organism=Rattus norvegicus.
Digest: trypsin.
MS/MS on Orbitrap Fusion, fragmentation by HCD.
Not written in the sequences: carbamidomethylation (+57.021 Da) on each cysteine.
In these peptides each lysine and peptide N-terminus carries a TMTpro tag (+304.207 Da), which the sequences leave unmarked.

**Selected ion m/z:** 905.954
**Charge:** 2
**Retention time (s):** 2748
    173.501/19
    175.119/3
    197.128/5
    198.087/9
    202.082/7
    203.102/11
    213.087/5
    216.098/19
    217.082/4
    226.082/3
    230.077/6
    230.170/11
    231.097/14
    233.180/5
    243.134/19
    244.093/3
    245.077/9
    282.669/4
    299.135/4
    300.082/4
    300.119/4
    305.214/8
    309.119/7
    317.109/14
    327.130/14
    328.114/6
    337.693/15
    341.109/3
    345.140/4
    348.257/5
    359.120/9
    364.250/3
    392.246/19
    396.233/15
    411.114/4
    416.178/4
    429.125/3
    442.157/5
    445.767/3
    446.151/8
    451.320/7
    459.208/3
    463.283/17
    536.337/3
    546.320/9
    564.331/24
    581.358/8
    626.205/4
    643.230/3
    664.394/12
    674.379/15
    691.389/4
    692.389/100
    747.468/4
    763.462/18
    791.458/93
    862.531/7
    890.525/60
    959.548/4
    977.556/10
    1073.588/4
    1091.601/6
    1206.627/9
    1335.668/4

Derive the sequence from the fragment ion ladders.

A precursor at m/z 905.954 with charge 2+ means a neutral mass of 1809.893 Da.

Series: b; read from: N-terminus; start: a proton (1.007):
b1 392.246: +391.239 = S with the terminal +304.21
b2 463.283: +71.037 = A
b3 564.331: +101.048 = T
b4 692.389: +128.058 = Q
b5 791.458: +99.069 = V
b6 890.525: +99.067 = V
b7 977.556: +87.031 = S
b8 1091.601: +114.045 = N
b9 1206.627: +115.026 = D
b10 1335.668: +129.041 = E
Whole peptide (MH+, less water) minus the last b ion: 457.22 = residues not identified by this step

Combined: SATQVVSNDE[gap 457.22]. These steps give only the mass of each gap.

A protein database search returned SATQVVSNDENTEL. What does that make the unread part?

NTEL accounts for the 457.22 gap (calc. 457.217).
Total: 1809.892 Da calculated, 1809.893 Da from the precursor.

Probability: 99%
Peak labels: {"b_1": 392.246, "b_2": 463.283, "b_3": 564.331, "b_4": 692.389, "b_5": 791.458, "b_6": 890.525, "b_7": 977.556, "b_8": 1091.601, "b_9": 1206.627, "b_10": 1335.668, "y_2-H2O": 243.134, "y_4-NH3": 459.208, "b_3-H2O": 546.320, "b_4-H2O": 674.379, "b_7-H2O": 959.548, "b_8-H2O": 1073.588, "a_1": 364.250, "a_3": 536.337, "a_4": 664.394, "a_5": 763.462, "a_6": 862.531, "int. NT-H2O": 198.087, "int. SN": 202.082, "int. TE-CO": 203.102, "int. TE-H2O": 213.087, "int. NT": 216.098, "int. DE-CO": 217.082, "int. EN-H2O": 226.082, "int. ND": 230.077, "int. TE": 231.097, "int. EN": 244.093, "int. DE": 245.077, "int. SND": 317.109, "int. ENT-H2O": 327.130, "int. NDE-H2O": 341.109, "int. ENT": 345.140, "int. NDE": 359.120, "int. VSND": 416.178, "int. SNDE": 446.151, "cleaved tag": 305.214}